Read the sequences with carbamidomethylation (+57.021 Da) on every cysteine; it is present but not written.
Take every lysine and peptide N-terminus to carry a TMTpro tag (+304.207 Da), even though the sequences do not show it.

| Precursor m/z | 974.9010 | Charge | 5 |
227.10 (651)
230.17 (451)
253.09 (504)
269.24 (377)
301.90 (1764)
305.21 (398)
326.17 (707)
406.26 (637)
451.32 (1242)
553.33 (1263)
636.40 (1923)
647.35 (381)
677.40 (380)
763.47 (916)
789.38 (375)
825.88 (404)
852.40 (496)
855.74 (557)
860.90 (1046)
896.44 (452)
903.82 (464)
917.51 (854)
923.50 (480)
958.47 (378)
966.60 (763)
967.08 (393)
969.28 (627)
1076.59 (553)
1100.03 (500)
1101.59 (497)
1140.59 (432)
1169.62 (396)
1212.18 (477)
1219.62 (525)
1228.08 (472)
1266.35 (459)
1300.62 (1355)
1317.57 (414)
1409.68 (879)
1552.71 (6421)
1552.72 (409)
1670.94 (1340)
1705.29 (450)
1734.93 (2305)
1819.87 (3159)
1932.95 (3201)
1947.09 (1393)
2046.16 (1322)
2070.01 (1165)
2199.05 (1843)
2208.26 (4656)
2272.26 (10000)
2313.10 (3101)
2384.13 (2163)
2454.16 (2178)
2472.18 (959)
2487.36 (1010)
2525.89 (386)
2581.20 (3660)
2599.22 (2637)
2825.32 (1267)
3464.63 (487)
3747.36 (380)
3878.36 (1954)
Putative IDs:
#1 TFPLCFDDHDPAVIHENASQPEVLVPIRLDM[Oxidation]EIDGQK (confidence 0.99)
Mods: oxidation on M31; Formula: C203[13C]14H339N51[15N]4O67S2; Calculated mass: 4869.4603 Da; Precursor error: +1.7 ppm; Matched intensity: 80%; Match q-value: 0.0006; Measured neutral mass: 4869.469 Da
Labelled peaks: y17 (2272.26) | b10 (1552.71) | y17-CH4SO (2208.26) | b20-H2O (2581.20) | b14 (1932.95) | b13 (1819.87) | b17 (2313.10) | b20 (2599.22) | y12 (1734.93) | b19-NH3 (2454.16) | b18 (2384.13) | y3 (636.40) | b16 (2199.05) | y14 (1947.09) | b8 (1300.62) | y12-CH4SO (1670.94) | y15 (2046.16) | b22 (2825.32) | b2 (553.33) | y1 (451.32) | b15 (2070.01) | b12 2+ (860.90) | y19 (2487.36) | b4 (763.47) | y13 2+ (917.51) | PEV internal (326.17) | PE internal (227.10) | b1 (406.26) | y7-CH4SO (1076.59) | DH internal (253.09) | b16 2+ (1100.03) | b5 (923.50) | y7 (1140.59) | whole tag (305.21) | PAVIHE internal (647.35)

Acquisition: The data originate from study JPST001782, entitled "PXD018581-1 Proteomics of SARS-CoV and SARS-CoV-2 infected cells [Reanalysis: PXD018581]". Proteins were subjected to digestion with trypsin. For these measurements the instrument was Q Exactive HF-X.